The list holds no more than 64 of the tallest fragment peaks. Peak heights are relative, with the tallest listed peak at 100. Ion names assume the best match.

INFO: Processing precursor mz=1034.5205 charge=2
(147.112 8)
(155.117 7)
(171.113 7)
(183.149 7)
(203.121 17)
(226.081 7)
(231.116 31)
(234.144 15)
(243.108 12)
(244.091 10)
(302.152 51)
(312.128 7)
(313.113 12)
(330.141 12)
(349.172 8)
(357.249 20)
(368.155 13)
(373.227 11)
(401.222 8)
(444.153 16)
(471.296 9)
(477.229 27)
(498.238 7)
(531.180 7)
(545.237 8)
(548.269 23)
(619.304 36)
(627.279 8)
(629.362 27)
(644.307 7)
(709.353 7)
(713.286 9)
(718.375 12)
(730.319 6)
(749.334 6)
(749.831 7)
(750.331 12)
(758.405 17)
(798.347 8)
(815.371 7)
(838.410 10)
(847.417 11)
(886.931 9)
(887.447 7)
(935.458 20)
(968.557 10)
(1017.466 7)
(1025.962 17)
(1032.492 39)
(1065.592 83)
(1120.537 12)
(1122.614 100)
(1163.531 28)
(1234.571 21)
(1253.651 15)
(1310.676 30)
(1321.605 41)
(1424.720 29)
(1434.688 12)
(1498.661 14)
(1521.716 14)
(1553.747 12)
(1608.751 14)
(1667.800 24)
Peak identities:
- y1, 147.11
- y3, 357.25
- y4, 471.30
- y6, 629.36
- y7, 758.41
- y10, 1065.59
- y11, 1122.61
- y12, 1253.65
- y13, 1310.68
- y14, 1424.72
- y15, 1553.75
- y16, 1667.80
- b2, 231.12
- b3, 302.15
- b4, 401.22
- b6, 644.31
- b8, 815.37
- b5-NH3, 498.24
- b6-NH3, 627.28
- b8-NH3, 798.35
- a2, 203.12
- a4, 373.23
- int(AV), 171.11
- int(NE-H2O), 226.08
- int(NE), 244.09
Putative IDs:
- VMAVNENGMGPPLEGTNPIK (probable, 90%)
Calculated monoisotopic mass: 2067.0129 Da
Error: +6.5 ppm
Explained intensity: 50%
Bonds covered: 14 of 19
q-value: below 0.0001
Observed mass: 2067.026 Da
Residues the ladder does not order: V1-M2, P11-L13, G15-T16, P18-I19

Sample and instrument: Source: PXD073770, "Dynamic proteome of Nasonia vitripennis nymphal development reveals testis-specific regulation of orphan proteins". organism=Nasonia vitripennis. Enzyme used for proteolysis: trypsin. What were the spectra measured on? Q Exactive HF.